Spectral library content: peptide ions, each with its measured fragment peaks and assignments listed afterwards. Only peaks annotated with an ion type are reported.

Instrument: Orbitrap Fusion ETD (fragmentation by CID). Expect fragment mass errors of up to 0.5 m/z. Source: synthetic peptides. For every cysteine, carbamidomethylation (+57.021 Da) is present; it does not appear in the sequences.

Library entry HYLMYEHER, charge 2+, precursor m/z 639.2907
977.48 / 100 "y7"
630.15 / 79 "precursor-H2O^2+"
301.15 / 41 "b2"
978.47 / 36 "y7 isotope"
864.39 / 36 "y6"
396.25 / 26 "b3-H2O"
570.67 / 24 "y8^2+"
1140.52 / 22 "y8"
733.36 / 19 "y5"
273.10 / 14 "a2"
1141.56 / 12 "y8 isotope"
865.38 / 12 "y6 isotope"
441.25 / 10 "y3"
837.38 / 9 "b6"
545.27 / 9 "b4"
1103.54 / 6 "b8"
414.28 / 6 "b3"
734.38 / 4 "y5 isotope"
708.30 / 4 "b5"
546.24 / 4 "b4 isotope"
Chance of being right: 0.99

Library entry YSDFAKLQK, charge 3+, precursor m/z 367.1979
469.03 / 100 "y8^2+"
425.46 / 31 "y7^2+"
136.18 / 17 "immonium Y"
223.18 / 5 "a2"
251.12 / 4 "b2"
459.97 / 4 "y8-H2O^2+"
147.15 / 3 "y1"
294.33 / 2 "y5^2+"
388.33 / 2 "y3"
516.38 / 2 "y4"
129.15 / 2 "y1-H2O"
587.38 / 2 "y5"
Chance of being right: 0.99

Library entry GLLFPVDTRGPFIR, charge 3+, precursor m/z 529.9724
579.61 / 100 "y10^2+"
653.08 / 80 "y11^2+"
709.64 / 77 "y12^2+"
473.57 / 27 "y12^3+"
284.18 / 15 "b3"
431.23 / 14 "b4"
423.92 / 9 "y7^2+"
386.65 / 7 "y10^3+"
403.25 / 6 "a4"
435.77 / 4 "y11^3+"
171.16 / 4 "b2"
432.23 / 4 "b4 isotope"
524.11 / 3 "precursor-H2O^3+"
742.42 / 2 "b7"
Chance of being right: 0.99

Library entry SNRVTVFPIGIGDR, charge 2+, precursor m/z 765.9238
756.74 / 100 "precursor-H2O^2+"
1356.71 / 40 "b13"
665.55 / 29 "y12^2+"
857.45 / 28 "y8-NH3"
727.42 / 25 "y7"
1074.58 / 22 "y10"
874.50 / 22 "y8"
1357.67 / 19 "b13 isotope"
1173.64 / 18 "y11"
804.46 / 17 "b7"
657.45 / 13 "b6"
1014.52 / 13 "b9"
722.48 / 13 "y13^2+"
875.45 / 12 "y8 isotope"
530.34 / 12 "a5"
1075.58 / 12 "y10 isotope"
1174.64 / 10 "y11 isotope"
973.57 / 9 "y9"
1071.55 / 9 "b10"
710.34 / 9 "y7-NH3"
330.18 / 8 "a3 or y3-NH3"
Chance of being right: 0.99

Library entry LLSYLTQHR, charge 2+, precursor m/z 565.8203
452.90 / 100 "y7^2+"
904.52 / 62 "y7"
541.33 / 49 "y4"
556.73 / 48 "precursor-H2O^2+"
654.44 / 33 "y5"
905.48 / 24 "y7 isotope"
817.48 / 22 "y6"
509.25 / 17 "y8^2+"
443.81 / 15 "y7-H2O^2+"
199.24 / 14 "a2"
542.32 / 14 "y4 isotope"
440.27 / 13 "y3"
312.20 / 12 "y2"
227.18 / 11 "b2"
409.45 / 10 "y6^2+"
459.28 / 10 "b4-H2O"
655.49 / 9 "y5 isotope"
477.36 / 8 "b4"
956.50 / 8 "b8"
818.49 / 7 "y6 isotope"
314.20 / 7 "b3"
296.22 / 6 "b3-H2O"
175.10 / 5 "y1"
673.40 / 4 "b6-H2O"
327.87 / 4 "y5^2+"
590.44 / 4 "b5"
449.28 / 4 "a4"
957.53 / 3 "b8 isotope"
886.50 / 3 "y7-H2O"
460.31 / 3 "b4-H2O isotope"
801.55 / 3 "b7-H2O"
572.39 / 3 "b5-H2O"
819.50 / 2 "b7"
441.18 / 2 "y3 isotope"
Chance of being right: 0.99